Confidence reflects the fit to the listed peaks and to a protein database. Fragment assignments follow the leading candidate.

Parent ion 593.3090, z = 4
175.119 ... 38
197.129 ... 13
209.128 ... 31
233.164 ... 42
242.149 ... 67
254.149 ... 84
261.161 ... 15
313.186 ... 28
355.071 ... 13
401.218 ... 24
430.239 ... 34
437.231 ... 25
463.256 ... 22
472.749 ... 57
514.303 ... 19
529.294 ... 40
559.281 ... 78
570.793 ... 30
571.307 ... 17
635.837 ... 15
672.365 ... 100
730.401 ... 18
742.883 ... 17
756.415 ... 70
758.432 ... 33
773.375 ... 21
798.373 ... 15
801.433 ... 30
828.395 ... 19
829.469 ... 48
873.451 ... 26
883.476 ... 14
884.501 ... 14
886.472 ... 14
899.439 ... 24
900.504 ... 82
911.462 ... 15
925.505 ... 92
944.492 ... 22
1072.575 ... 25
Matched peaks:
175.119: y1
756.415: y6
884.501: y7
635.837: y11++
742.883: y13++
773.375: b7
886.472: b8
Best hit: KLSDNNTIVDGSNQKPHFSIR 0.90
Mass error: -0.8 ppm | Matched intensity: 14% | Bond coverage: 6 of 20 | Source protein: Midasin (MDN1, Q12019) | Residues: 942-962 | Organism: Saccharomyces cerevisiae | Precursor neutral mass: 2369.207 Da | Residues whose order the peaks leave open: K1-T7, V9-D10, G11-Q14, P16-I20

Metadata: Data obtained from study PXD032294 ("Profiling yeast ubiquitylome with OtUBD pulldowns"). The specimen is from Saccharomyces cerevisiae. Conditions of this sample: material: whole cell lysate, affinity pulldown eluate; medium: YPD; time: mid-exponential phase. Cleavage enzyme: trypsin. Note that the instrument was Q Exactive.